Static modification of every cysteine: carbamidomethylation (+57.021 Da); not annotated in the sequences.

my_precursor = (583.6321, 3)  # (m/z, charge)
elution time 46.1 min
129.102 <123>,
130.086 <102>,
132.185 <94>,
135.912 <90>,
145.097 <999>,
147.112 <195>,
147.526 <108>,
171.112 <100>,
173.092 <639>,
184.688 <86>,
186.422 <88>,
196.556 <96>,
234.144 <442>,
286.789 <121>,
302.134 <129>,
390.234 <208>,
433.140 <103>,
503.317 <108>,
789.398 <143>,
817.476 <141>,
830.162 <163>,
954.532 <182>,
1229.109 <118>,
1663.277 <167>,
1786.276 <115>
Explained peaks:
- 129.102: y1-H2O
- 130.086: y1-NH3
- 145.097: a2
- 147.112: y1
- 171.112: LG internal
- 173.092: b2
- 234.144: y2
- 302.134: b3
- 390.234: y4
- 503.317: y5
- 817.476: y8
- 954.532: y9
ID: TAESGFTTHSQVLGVSK
Confidence: 0.99
Alternatives: none close
Chemical formula: C75H121N21O27
Precursor error: +0.2 ppm
Protein's organism: Sparus aurata
Measured neutral mass: 1747.874 Da

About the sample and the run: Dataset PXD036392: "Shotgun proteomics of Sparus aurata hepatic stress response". The sample comes from Sparus aurata. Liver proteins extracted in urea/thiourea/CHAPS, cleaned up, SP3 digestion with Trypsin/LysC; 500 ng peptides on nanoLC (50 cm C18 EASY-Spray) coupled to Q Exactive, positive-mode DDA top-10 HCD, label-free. Experimental condition: material: liver; trial: net handling; time: 45 days. enzyme=trypsin. Note that the instrument was Q Exactive.